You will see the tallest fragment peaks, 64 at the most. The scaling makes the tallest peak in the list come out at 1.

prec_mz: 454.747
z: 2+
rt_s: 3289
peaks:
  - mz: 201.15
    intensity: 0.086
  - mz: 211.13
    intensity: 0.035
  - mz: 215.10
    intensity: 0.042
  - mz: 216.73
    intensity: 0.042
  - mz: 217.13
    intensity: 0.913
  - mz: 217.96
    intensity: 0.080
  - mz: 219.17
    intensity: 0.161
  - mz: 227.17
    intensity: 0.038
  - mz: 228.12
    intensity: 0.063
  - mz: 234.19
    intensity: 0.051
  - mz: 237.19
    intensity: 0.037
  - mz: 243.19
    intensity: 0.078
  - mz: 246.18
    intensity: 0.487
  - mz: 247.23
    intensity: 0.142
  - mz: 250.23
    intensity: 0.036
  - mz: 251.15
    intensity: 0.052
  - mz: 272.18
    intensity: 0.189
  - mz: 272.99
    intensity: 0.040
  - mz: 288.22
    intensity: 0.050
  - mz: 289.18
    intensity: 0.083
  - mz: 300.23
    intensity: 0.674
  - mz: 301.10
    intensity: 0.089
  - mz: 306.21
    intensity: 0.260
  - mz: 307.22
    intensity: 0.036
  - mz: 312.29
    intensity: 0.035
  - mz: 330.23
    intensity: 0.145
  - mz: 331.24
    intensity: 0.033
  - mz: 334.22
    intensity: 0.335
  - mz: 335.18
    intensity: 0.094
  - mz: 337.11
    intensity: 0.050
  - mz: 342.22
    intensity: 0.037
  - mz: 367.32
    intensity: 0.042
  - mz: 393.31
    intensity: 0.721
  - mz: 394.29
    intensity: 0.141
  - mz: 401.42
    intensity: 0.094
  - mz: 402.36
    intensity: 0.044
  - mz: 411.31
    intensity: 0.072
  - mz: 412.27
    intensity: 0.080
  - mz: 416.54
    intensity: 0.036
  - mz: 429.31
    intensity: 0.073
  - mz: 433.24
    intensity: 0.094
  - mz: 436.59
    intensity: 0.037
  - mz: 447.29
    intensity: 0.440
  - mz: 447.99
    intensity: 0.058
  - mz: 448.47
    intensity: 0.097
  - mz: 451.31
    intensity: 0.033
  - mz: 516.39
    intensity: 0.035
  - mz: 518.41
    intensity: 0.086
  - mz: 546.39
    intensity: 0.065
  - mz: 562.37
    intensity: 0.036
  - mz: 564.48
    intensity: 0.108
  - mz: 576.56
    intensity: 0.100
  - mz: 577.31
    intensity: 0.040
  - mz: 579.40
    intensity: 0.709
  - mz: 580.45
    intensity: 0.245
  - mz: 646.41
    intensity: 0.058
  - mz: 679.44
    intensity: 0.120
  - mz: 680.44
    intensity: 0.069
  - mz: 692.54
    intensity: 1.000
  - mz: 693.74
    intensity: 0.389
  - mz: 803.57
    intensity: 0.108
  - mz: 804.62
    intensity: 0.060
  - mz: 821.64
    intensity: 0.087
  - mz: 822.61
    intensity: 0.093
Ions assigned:
| m/z | ion |
|---|---|
| 246.18 | y2+ +VK |
| 393.31 | y3+ +F |
| 579.40 | y4+ +W |
| 692.54 | y5+ +L |
| 821.64 | y6+ +E |
| 411.31 | y6++ |
| 217.13 | b2+ +SE |
| 330.23 | b3+ +L |
| 516.39 | b4+ +W |
| 562.37 | y4-NH3+ |
| 312.29 | b3-H2O+ |
| 394.29 | y3+ iso1 |
| 580.45 | y4+ iso1 |
| 693.74 | y5+ iso1 |
Likeliest peptide: SELWFVK (confidence 99%)
Mods: none
Monoisotopic mass: 907.4804 Da
Matched intensity: 50%
Bond coverage: 5 of 6
Measured neutral mass: 907.479 Da

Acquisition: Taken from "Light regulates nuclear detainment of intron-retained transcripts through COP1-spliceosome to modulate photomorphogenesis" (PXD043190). Species of origin: Arabidopsis thaliana. Conditions of this sample: genotype: DCS4 overexpression (Flag tag); treatment: immunoprecipitation bait DCS4 (Flag tag). The digesting enzyme was trypsin. MS/MS on Orbitrap Fusion, fragmentation by HCD. The fragment scans are low resolution (about ±0.5 m/z).